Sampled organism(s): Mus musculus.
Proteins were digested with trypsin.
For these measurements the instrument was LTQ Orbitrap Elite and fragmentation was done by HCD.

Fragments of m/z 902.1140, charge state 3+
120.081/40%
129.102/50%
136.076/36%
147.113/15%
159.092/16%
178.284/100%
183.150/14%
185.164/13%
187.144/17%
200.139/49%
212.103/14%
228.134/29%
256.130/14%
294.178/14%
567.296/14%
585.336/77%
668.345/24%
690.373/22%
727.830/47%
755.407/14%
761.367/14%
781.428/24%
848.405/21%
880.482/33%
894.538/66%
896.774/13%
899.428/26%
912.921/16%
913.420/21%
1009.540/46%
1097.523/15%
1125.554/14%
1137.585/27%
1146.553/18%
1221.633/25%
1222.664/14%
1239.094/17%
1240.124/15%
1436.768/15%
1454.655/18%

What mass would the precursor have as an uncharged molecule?
A neutral mass of 2703.320 Da follows from (m/z − 1.00728) × 3.

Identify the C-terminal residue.
Lysine, K.

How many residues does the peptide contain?
Length: 22 residues.

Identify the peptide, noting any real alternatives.
NLGKVDRDDYYDLQEVLTC[Carbamidomethyl]LFK
Confidence in the match: 0.99

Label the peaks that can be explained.
129.102 [y1-H2O], 200.139 [a2], 727.830 [b12++], 1009.540 [y8], 120.081 [imm F], 136.076 [imm Y], 880.482 [y7], 228.134 [b2], 1137.585 [y9], 668.345 [y5], 781.428 [y6], 848.405 [b14++], 913.420 [b15++ isotope], 1146.553 [y18++], 1454.655 [b12], 1239.094 [y20++], 912.921 [b15++], 147.113 [y1], 294.178 [y2], 567.296 [y4]

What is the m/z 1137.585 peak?
The peak at m/z 1137.585 comes from y9, that is, the last 9 residues (QEVLTCLFK), charge 1+.